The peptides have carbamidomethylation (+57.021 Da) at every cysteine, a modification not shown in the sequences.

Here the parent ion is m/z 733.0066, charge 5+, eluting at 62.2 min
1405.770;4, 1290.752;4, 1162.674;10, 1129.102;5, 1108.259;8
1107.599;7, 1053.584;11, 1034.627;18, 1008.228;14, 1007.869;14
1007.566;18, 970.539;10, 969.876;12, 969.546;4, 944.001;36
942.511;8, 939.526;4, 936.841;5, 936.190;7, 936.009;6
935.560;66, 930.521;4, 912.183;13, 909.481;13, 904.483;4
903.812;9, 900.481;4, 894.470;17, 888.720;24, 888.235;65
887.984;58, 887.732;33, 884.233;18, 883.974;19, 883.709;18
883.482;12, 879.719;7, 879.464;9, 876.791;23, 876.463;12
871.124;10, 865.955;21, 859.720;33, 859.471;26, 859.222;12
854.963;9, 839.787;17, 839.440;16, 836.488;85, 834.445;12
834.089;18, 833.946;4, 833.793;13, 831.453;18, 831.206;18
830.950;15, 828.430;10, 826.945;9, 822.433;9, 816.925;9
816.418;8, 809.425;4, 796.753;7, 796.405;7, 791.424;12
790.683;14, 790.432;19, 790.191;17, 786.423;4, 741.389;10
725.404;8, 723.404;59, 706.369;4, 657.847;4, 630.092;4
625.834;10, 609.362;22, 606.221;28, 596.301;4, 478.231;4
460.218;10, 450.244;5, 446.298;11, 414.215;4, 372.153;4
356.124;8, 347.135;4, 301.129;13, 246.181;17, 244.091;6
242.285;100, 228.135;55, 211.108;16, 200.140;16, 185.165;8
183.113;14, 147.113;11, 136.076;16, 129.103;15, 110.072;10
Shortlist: {"INIYHNTASNTFRVVGVKLQDQQVVINYSIVK": 0.99}
PTMs: none | Calculated monoisotopic mass: 3659.9788 Da | Precursor error: +4.9 ppm | Protein match: Ena/VASP-like protein (EVL, Q9UI08) | Location: 36-67 | Species: Homo sapiens
Explained peaks:
836.488  y7
935.560  y8
723.404  y6
228.135  b2
944.001  b17(2+)
876.791  b23(3+) 13C
609.362  y5
865.955  b15(2+)
1007.566  y27(3+)
1034.627  y9
894.470  b16(2+)
246.181  y2
200.140  a2
136.076  imm Y
211.108  b2-NH3
129.103  y1-H2O
912.183  y24(3+)
909.481  b24(3+)
876.463  b23(3+)
969.876  y26(3+) 13C
147.113  y1
446.298  y4
110.072  imm H
1162.674  y10
816.925  b14(2+) 13C
942.511  b25(3+)
816.418  b14(2+)
1107.599  y29(3+)
1290.752  y11
414.215  int IYH
478.231  int INYS
969.546  y26(3+)
1405.770  y12
372.153  int QDQ

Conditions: Sample from Homo sapiens. The proteins were cleaved with trypsin. MS2 fragmentation method: HCD.